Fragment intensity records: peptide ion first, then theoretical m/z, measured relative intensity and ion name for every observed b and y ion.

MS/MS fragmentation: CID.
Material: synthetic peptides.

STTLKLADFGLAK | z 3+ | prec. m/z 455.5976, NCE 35
1147.636:1 "b11"
1034.552:1 "b10"
977.530:1 "b9"
962.567:1 "y9"
834.472:9 "y8"
830.462:5 "b8"
721.388:20 "y7"
715.435:6 "b7"
650.351:52 "y6"
644.398:174 "b6"
639.377:25 "y12(2+)"
609.840:10 "b12(2+)"
588.853:999 "y11(2+)"
574.322:7 "b11(2+)"
538.329:92 "y10(2+)"
535.324:59 "y5"
531.314:6 "b5"
517.779:8 "b10(2+)"
489.269:10 "b9(2+)"
481.787:31 "y9(2+)"
417.740:28 "y8(2+)"
415.735:16 "b8(2+)"
403.219:8 "b4"
388.255:52 "y4"
361.198:12 "y7(2+)"
358.221:14 "b7(2+)"
331.234:8 "y3"
325.679:13 "y6(2+)"
290.135:3 "b3"
268.166:12 "y5(2+)"
266.160:3 "b5(2+)"
218.150:8 "y2"
194.631:2 "y4(2+)"
189.087:84 "b2"
166.121:1 "y3(2+)"
147.113:6 "y1"

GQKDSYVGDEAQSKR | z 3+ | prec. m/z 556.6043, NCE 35
1365.592:2 "b13"
1354.623:1 "y12"
1278.560:3 "b12"
1239.596:5 "y11"
1152.564:3 "y10"
1150.501:6 "b11"
1079.464:23 "b10"
989.501:26 "y9"
950.421:79 "b9"
890.433:200 "y8"
835.394:19 "b8"
833.411:44 "y7"
778.373:65 "b7"
747.347:22 "b14(2+)"
741.863:655 "y13(2+)"
718.384:92 "y6"
683.299:10 "b13(2+)"
679.305:130 "b6"
677.815:999 "y12(2+)"
639.784:6 "b12(2+)"
620.302:198 "y11(2+)"
589.342:153 "y5"
576.786:55 "y10(2+)"
575.754:9 "b11(2+)"
540.236:10 "b10(2+)"
518.305:146 "y4"
516.241:16 "b5"
495.254:493 "y9(2+)"
445.720:189 "y8(2+)"
429.209:41 "b4"
418.201:5 "b8(2+)"
417.209:44 "y7(2+)"
390.246:114 "y3"
359.696:143 "y6(2+)"
340.156:3 "b6(2+)"
314.182:12 "b3"
303.214:18 "y2"
295.174:83 "y5(2+)"
259.656:5 "y4(2+)"
195.627:2 "y3(2+)"
186.087:41 "b2"
175.119:29 "y1"
152.111:1 "y2(2+)"

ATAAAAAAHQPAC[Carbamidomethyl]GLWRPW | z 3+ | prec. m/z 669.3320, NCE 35
1548.738:2 "b16"
1407.674:2 "y11"
1362.658:9 "b15"
1270.615:2 "y10"
1249.574:10 "b14"
1192.553:5 "b13"
1142.556:18 "y9"
1045.504:36 "y8"
1032.522:86 "b12"
974.466:188 "y7"
961.485:18 "b11"
917.452:332 "y17(2+)"
881.933:185 "y16(2+)"
864.432:205 "b10"
852.923:999 "b17(2+)"
846.415:457 "y15(2+)"
814.436:301 "y6"
810.896:534 "y14(2+)"
775.378:594 "y13(2+)"
774.872:594 "b16(2+)"
757.414:88 "y5"
739.859:467 "y12(2+)"
736.374:83 "b9"
704.341:108 "y11(2+)"
681.833:242 "b15(2+)"
644.330:771 "y4"
635.811:181 "y10(2+)"
625.291:645 "b14(2+)"
599.315:113 "b8"
596.780:414 "b13(2+)"
571.782:168 "y9(2+)"
528.278:119 "b7"
523.255:87 "y8(2+)"
516.765:322 "b12(2+)"
487.737:86 "y7(2+)"
481.246:161 "b11(2+)"
458.251:274 "y3"
457.241:73 "b6"
432.720:35 "b10(2+)"
407.722:33 "y6(2+)"
386.203:57 "b5"
379.211:17 "y5(2+)"
315.166:39 "b4"
302.150:219 "y2"
244.129:38 "b3"
205.097:9 "y1"

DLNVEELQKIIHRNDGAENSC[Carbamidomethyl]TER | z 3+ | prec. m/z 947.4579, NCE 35
1817.950:5 "b15"
1588.881:1 "b13"
1545.646:1 "y13"
1432.779:39 "b12"
1408.587:2 "y12"
1333.627:88 "b23(2+)"
1306.628:150 "y22(2+)"
1295.721:35 "b11"
1269.106:7 "b22(2+)"
1252.486:66 "y11"
1249.606:147 "y21(2+)"
1218.582:10 "b21(2+)"
1200.072:634 "y20(2+)"
1182.636:105 "b10"
1138.567:31 "b20(2+)"
1138.443:31 "y10"
1135.551:333 "y19(2+)"
1095.051:29 "b19(2+)"
1071.029:326 "y18(2+)"
1069.552:16 "b9"
1038.029:73 "b18(2+)"
1023.416:643 "y9"
1014.487:210 "y17(2+)"
973.508:20 "b17(2+)"
966.395:24 "y8"
950.458:18 "y16(2+)"
937.990:114 "b16(2+)"
909.479:999 "b15(2+)"
895.357:40 "y7"
886.411:309 "y15(2+)"
851.965:77 "b14(2+)"
829.869:341 "y14(2+)"
813.399:45 "b7"
794.944:81 "b13(2+)"
773.327:257 "y13(2+)"
766.315:95 "y6"
704.797:145 "y12(2+)"
700.315:42 "b6"
652.272:25 "y5"
648.364:9 "b11(2+)"
626.747:6 "y11(2+)"
571.272:18 "b5"
565.240:11 "y4"
535.280:3 "b9(2+)"
512.212:3 "y9(2+)"
483.701:10 "y8(2+)"
448.182:1 "y7(2+)"
442.230:36 "b4"
405.209:7 "y3"
343.161:60 "b3"
304.162:1 "y2"
283.124:1 "y4(2+)"

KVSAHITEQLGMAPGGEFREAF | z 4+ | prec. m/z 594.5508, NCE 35
1366.715:1 "b13"
1295.678:1 "b12"
1211.551:1 "y11"
1164.637:1 "b11"
1105.555:2 "b21(2+)"
1080.511:2 "y10"
1074.513:1 "y20(2+)"
1030.997:2 "y19(2+)"
1009.474:84 "y9"
1005.515:3 "b19(2+)"
995.478:3 "y18(2+)"
994.532:2 "b9"
927.464:15 "b18(2+)"
912.421:31 "y8"
870.406:9 "y16(2+)"
866.473:3 "b8"
855.400:56 "y7"
853.930:65 "b17(2+)"
819.883:20 "y15(2+)"
798.378:40 "y6"
789.409:31 "b16(2+)"
760.898:72 "b15(2+)"
755.361:14 "y14(2+)"
749.700:44 "y21(3+)"
737.430:826 "b7"
737.372:826 "b21(3+)"
732.387:47 "b14(2+)"
716.677:72 "y20(3+)"
713.693:194 "b20(3+)"
691.332:24 "y13(2+)"
683.861:999 "b13(2+)"
670.679:87 "b19(3+)"
669.336:84 "y5"
648.342:278 "b12(2+)"
636.383:19 "b6"
634.790:23 "y12(2+)"
618.645:35 "b18(3+)"
606.279:16 "y11(2+)"
582.822:128 "b11(2+)"
569.622:55 "b17(3+)"
554.311:43 "b10(2+)"
526.608:46 "b16(3+)"
523.299:53 "b5"
522.267:56 "y4"
507.601:44 "b15(3+)"
497.769:61 "b9(2+)"
456.714:113 "y8(2+)"
456.243:113 "b13(3+)"
433.740:20 "b8(2+)"
432.564:36 "b12(3+)"
428.203:20 "y7(2+)"
388.884:15 "b11(3+)"
386.240:6 "b4"
369.219:8 "b7(2+)"
366.166:10 "y3"
335.171:17 "y5(2+)"
332.182:8 "b9(3+)"
315.203:7 "b3"
289.496:3 "b8(3+)"
262.153:3 "b5(2+)"
246.482:2 "b7(3+)"
237.123:13 "y2"
228.171:8 "b2"
212.799:6 "b6(3+)"
193.624:1 "b4(2+)"
175.104:1 "b5(3+)"
166.086:1 "y1"

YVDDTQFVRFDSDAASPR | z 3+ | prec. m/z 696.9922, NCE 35
1473.664:1 "b12"
1386.632:1 "b11"
1271.605:1 "b10"
1220.602:1 "y11"
1124.537:19 "b9"
1121.533:1 "y10"
968.436:40 "b8"
965.432:30 "y9"
963.453:75 "y17(2+)"
957.929:1 "b17(2+)"
913.919:999 "y16(2+)"
909.402:10 "b16(2+)"
869.368:16 "b7"
865.886:48 "b15(2+)"
856.405:60 "y15(2+)"
830.368:20 "b14(2+)"
818.364:22 "y8"
798.892:131 "y14(2+)"
794.849:28 "b13(2+)"
748.368:87 "y13(2+)"
737.336:24 "b12(2+)"
722.299:15 "b6"
703.337:56 "y7"
684.339:23 "y12(2+)"
636.306:16 "b10(2+)"
616.305:31 "y6"
610.805:36 "y11(2+)"
594.241:18 "b5"
501.278:61 "y5"
493.193:20 "b4"
483.220:3 "y9(2+)"
430.241:44 "y4"
409.686:1 "y8(2+)"
378.166:17 "b3"
359.204:25 "y3"
352.172:1 "y7(2+)"
308.656:1 "y6(2+)"
272.172:7 "y2"
263.139:58 "b2"
251.143:1 "y5(2+)"

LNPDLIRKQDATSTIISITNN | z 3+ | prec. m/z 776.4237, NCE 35
1553.828:1 "b14"
1452.781:2 "b13"
1377.686:1 "y13"
1365.749:2 "b12"
1264.701:4 "b11"
1249.627:7 "y12"
1193.664:7 "b10"
1134.600:5 "y11"
1107.590:8 "y20(2+)"
1098.105:298 "b20(2+)"
1078.637:13 "b9"
1063.563:10 "y10"
1050.568:274 "y19(2+)"
1041.084:470 "b19(2+)"
1002.042:11 "y18(2+)"
990.560:999 "b18(2+)"
962.515:18 "y9"
950.578:19 "b8"
944.529:12 "y17(2+)"
934.018:293 "b17(2+)"
890.502:838 "b16(2+)"
887.987:10 "y16(2+)"
875.483:21 "y8"
833.960:250 "b15(2+)"
831.444:7 "y15(2+)"
822.483:27 "b7"
777.418:4 "b14(2+)"
753.394:46 "y14(2+)"
726.894:184 "b13(2+)"
683.378:63 "b12(2+)"
666.382:18 "b6"
661.352:83 "y6"
632.854:26 "b11(2+)"
597.336:33 "b10(2+)"
553.298:10 "b5"
548.267:89 "y5"
461.235:19 "y4"
440.214:5 "b4"
348.151:82 "y3"
325.187:4 "b3"
247.104:20 "y2"
228.134:15 "b2"

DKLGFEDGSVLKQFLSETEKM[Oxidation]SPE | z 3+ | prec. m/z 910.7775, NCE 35
1995.007:1 "b18"
1925.953:1 "y17"
1893.959:1 "b17"
1868.931:1 "y16"
1764.917:1 "b16"
1682.831:7 "y14"
1677.885:5 "b15"
1569.746:3 "y13"
1564.801:4 "b14"
1441.651:15 "y12"
1417.732:7 "b13"
1313.593:40 "y11"
1289.674:32 "b12"
1244.102:999 "y22(2+)"
1200.094:21 "b21(2+)"
1187.560:268 "y21(2+)"
1166.525:63 "y10"
1161.579:85 "b11"
1159.049:25 "y20(2+)"
1085.515:88 "y19(2+)"
1062.528:89 "b19(2+)"
1053.440:156 "y9"
1048.495:53 "b10"
1020.993:30 "y18(2+)"
998.007:22 "b18(2+)"
966.408:41 "y8"
949.426:34 "b9"
947.483:86 "b17(2+)"
934.969:11 "y16(2+)"
891.453:17 "y15(2+)"
882.962:29 "b16(2+)"
862.394:167 "b8"
841.919:32 "y14(2+)"
839.446:166 "b15(2+)"
837.366:166 "y7"
805.373:110 "b7"
785.377:39 "y13(2+)"
782.904:42 "b14(2+)"
736.318:38 "y6"
721.329:10 "y12(2+)"
709.370:57 "b13(2+)"
690.346:38 "b6"
657.300:11 "y11(2+)"
645.340:10 "b12(2+)"
607.276:48 "y5"
583.766:6 "y10(2+)"
581.293:6 "b11(2+)"
561.303:25 "b5"
527.224:6 "y9(2+)"
479.181:12 "y4"
475.217:4 "b9(2+)"
419.187:2 "y7(2+)"
414.235:12 "b4"
403.190:1 "b7(2+)"
368.663:3 "y6(2+)"
357.213:30 "b3"
332.145:17 "y3"
304.141:3 "y5(2+)"
281.155:1 "b5(2+)"

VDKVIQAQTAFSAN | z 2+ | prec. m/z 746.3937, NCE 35
1359.727:49 "b13"
1288.690:198 "b12"
1201.658:879 "b11"
1149.590:64 "y11"
1054.589:730 "b10"
1050.521:261 "y10"
983.552:351 "b9"
937.437:963 "y9"
882.504:999 "b8"
809.379:706 "y8"
754.446:238 "b7"
738.342:346 "y7"
696.859:21 "y13(2+)"
683.409:882 "b6"
680.367:715 "b13(2+)"
644.848:140 "b12(2+)"
639.346:58 "y12(2+)"
610.283:688 "y6"
601.332:75 "b11(2+)"
555.350:735 "b5"
509.235:160 "y5"
492.280:24 "b9(2+)"
442.266:220 "b4"
438.198:400 "y4"
343.198:66 "b3"
291.130:191 "y3"

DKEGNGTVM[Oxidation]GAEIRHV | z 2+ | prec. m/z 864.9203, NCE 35
1485.711:20 "y14"
1474.695:49 "b14"
1356.669:108 "y13"
1318.594:57 "b13"
1299.647:21 "y12"
1205.510:132 "b12"
1185.604:146 "y11"
1128.583:27 "y10"
1076.468:27 "b11"
1027.535:99 "y9"
1005.431:9 "b10"
948.409:47 "b9"
928.467:206 "y8"
807.407:999 "y15(2+)"
806.381:391 "b15(2+)"
801.374:111 "b8"
781.432:225 "y7"
743.359:151 "y14(2+)"
737.851:66 "b14(2+)"
724.410:73 "y6"
702.305:80 "b7"
678.838:123 "y13(2+)"
659.801:3 "b13(2+)"
653.373:168 "y5"
650.327:20 "y12(2+)"
603.259:2 "b12(2+)"
601.258:27 "b6"
593.306:12 "y11(2+)"
544.236:39 "b5"
524.330:356 "y4"
464.737:12 "y8(2+)"
430.193:5 "b4"
411.246:127 "y3"
373.172:37 "b3"
255.145:31 "y2"
244.129:2 "b2"

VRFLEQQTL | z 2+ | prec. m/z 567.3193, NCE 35
1034.563:2 "y8"
1002.537:36 "b8"
901.489:217 "b7"
878.462:94 "y7"
773.430:127 "b6"
731.393:7 "y6"
645.372:173 "b5"
618.309:45 "y5"
517.785:4 "y8(2+)"
516.329:116 "b4"
501.772:999 "b8(2+)"
489.267:95 "y4"
451.248:58 "b7(2+)"
403.245:7 "b3"
387.219:9 "b6(2+)"
361.208:49 "y3"
323.190:4 "b5(2+)"
256.177:57 "b2"
233.150:87 "y2"